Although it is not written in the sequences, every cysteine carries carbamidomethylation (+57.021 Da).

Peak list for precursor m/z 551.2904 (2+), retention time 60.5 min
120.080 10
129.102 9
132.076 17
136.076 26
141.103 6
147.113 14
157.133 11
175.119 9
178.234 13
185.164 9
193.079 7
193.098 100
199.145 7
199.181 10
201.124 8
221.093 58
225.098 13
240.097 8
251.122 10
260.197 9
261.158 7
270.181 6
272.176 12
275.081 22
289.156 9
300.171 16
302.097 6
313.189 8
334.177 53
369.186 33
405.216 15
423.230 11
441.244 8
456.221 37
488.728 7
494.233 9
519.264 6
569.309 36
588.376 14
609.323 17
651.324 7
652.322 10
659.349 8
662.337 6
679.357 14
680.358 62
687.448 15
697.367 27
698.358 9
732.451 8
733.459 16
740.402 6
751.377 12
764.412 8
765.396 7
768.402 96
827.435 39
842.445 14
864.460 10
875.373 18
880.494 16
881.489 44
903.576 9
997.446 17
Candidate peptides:
1. GYLAQLSHNV (99%)
Modified residues: none | Precursor error: +4.3 ppm | Matched intensity: 51% | Bond coverage: 6 of 9 | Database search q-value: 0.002 | From protein: Divergent protein kinase domain 2A (Dipk2a, Q3USZ8) | Organism: Mus musculus
Fragment ions:
- y3 +HNV, 369.186
- y4 +S, 456.221
- y5 +L, 569.309
- y6 +Q, 697.367
- y7 +A, 768.402
- y8 +L, 881.489
- y8^2, 441.244
- b2 +GY, 221.093
- b3 +L, 334.177
- b4 +A, 405.216
- y6-H2O, 679.357
- y7-NH3, 751.377
- y8-NH3, 864.460
- a2, 193.098
- int LS, 201.124
- int SH, 225.098
- int LAQ, 313.189
- Y immonium, 136.076

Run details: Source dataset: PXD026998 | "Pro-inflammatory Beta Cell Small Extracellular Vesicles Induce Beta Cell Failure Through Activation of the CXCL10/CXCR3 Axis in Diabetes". organism=Mus musculus. Sample details: strain: MIN6; material: small extracellular vesicles from beta cells. Digested with trypsin. Fragmentation was carried out by HCD, with Orbitrap Fusion Lumos as the instrument.